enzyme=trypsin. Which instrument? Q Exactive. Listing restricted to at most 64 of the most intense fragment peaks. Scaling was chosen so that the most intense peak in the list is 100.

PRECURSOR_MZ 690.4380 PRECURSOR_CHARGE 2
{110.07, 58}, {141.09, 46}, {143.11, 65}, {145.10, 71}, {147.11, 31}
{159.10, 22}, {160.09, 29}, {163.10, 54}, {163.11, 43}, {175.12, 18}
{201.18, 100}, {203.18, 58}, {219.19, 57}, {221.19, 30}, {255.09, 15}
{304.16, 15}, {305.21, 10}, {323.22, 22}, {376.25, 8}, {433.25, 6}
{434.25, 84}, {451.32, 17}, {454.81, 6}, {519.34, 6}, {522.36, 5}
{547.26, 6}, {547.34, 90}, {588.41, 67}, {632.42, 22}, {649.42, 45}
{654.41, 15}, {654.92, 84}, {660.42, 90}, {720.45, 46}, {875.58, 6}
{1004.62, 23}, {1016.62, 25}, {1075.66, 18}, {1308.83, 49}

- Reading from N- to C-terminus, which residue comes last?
  It is lysine (K).

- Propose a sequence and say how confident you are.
  [+304.2054]-ELLATPK[+304.2054], fairly high

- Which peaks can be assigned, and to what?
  {"b1": 434.25, "y1": 451.32, "a2": 519.34, "b2": 547.34, "a3": 632.42, "y3": 649.42, "b3": 660.42, "y4": 720.45}